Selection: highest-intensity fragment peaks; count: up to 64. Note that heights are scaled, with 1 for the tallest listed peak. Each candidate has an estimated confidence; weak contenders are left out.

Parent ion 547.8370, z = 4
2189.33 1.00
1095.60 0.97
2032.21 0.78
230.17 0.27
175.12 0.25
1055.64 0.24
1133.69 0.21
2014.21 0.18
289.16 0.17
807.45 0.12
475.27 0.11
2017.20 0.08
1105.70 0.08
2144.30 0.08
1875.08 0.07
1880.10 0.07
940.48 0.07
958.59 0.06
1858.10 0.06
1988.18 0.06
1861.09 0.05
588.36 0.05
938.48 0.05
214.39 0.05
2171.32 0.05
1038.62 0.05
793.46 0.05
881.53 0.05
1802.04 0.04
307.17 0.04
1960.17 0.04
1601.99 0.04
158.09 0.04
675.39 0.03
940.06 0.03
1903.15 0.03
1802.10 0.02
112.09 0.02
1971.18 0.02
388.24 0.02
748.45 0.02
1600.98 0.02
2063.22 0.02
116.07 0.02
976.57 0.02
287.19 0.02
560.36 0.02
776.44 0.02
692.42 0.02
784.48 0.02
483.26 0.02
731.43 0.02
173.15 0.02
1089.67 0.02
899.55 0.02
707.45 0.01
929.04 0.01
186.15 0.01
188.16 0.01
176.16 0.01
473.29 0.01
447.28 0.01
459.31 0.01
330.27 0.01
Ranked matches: {"[TMT6plex]-GTSISTK[TMT6plex]PPLTK[TMT6plex]DR": "confident, 99%"}
Modifications: a TMT 6/10/11-plex tag on the N-terminus, a TMT 6/10/11-plex tag on K7 and a TMT 6/10/11-plex tag on K12; Chemical formula: C88[13C]12H173N22[15N]3O28; Intensity explained: 30%; Taxon: Homo sapiens; Precursor neutral mass: 2187.319 Da; Order not fixed by the main ion series: P9-L10, T11-D13
Peaks accounted for:
* 112.09 = imm R-NH3
* 158.09 = y(1)-NH3
* 175.12 = y(1)
* 230.17 = intact tag
* 287.19 = b(1)
* 388.24 = b(2)
* 447.28 = a(3)
* 475.27 = b(3)
* 560.36 = a(4)
* 588.36 = b(4)
* 675.39 = b(5)
* 731.43 = y(4)-NH3
* 748.45 = y(4)
* 776.44 = b(6)
* 784.48 = internal-PLTK[TMT6plex]D
* 881.53 = internal-PPLTK[TMT6plex]D
* 958.59 = y(6)
* 1038.62 = y(7)-NH3
* 1055.64 = y(7)
* 1105.70 = a(7)
* 1133.69 = b(7)
* 1600.98 = y(10)
* 1601.99 = y(10) M+1
* 2014.21 = b(13)

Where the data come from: Source species: Homo sapiens. Experimental condition: strain: iPSC line with NKX2-1 GFP and SFTPC tdTomato reporters; material: iPSC-derived alveolar epithelial type 2 cells; genotype: doxycycline-inducible KRAS G12D in AAVS1; extract: whole proteome; tmt mix: doxycycline vs vehicle. The sample was digested using trypsin. Data were collected on Q Exactive HF-X. The peak lists were processed by MaxQuant, which moves fragments of known charge to their 1+ m/z.